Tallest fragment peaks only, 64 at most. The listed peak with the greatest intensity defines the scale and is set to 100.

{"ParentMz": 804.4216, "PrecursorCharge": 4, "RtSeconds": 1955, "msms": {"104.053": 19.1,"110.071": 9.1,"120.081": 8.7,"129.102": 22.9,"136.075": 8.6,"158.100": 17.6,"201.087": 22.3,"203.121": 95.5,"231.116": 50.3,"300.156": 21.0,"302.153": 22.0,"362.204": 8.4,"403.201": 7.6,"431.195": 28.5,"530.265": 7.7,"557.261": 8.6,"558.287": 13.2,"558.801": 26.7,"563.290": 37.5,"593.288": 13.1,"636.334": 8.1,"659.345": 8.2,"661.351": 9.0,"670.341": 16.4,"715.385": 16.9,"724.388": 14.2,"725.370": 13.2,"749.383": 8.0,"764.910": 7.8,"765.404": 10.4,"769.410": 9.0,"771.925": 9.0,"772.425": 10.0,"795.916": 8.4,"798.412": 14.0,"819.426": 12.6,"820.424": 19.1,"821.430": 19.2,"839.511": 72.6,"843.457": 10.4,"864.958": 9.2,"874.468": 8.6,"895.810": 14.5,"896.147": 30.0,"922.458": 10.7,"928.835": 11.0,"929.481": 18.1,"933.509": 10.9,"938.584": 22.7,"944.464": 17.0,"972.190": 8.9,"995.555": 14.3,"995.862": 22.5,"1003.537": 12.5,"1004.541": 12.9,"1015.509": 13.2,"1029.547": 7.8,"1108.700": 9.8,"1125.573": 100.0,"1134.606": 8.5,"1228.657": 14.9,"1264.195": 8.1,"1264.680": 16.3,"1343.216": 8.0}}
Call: MVAEVSAAADVLRPHITNTIPVMHEAVASGK [probable, 90%]
Molecular formula: C139H232N40O43S2; Matched intensity: 52%; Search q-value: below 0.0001; Taxon: Akkermansia muciniphila; Residues whose order the peaks leave open: M1-V2, S6-A8, A9-L12, R13-I20, P21-M23, E25-V27, A28-K31
Peak identities: 104.053 is imm. M, 110.071 is imm. H, 129.102 is y1-18, 201.087 is int. AE, 203.121 is a2, 231.116 is b2, 300.156 is int. VAE, 302.153 is b3, 362.204 is y4, 403.201 is a4, 431.195 is b4, 530.265 is b5, 563.290 is y11^2, 661.351 is y7, 765.404 is b15-18^2, 798.412 is y8, 895.810 is y26^3, 896.147 is y26^3 isotope, 928.835 is y27^3, 929.481 is b18-18^2, 1029.547 is y19^2, 1125.573 is y11, 1134.606 is b22-18^2, 1228.657 is y23^2, 1343.216 is y26^2

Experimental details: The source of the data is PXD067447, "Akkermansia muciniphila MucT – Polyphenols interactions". The origin of the sample is Akkermansia muciniphila ATCC BAA-835. Recorded for this sample: strain: MucT (ATCC BAA-835); material: cells; medium: basal medium; treatment: vehicle control; time: 12 h. The digest was prepared with trypsin. These are HCD spectra acquired on Orbitrap Exploris 480.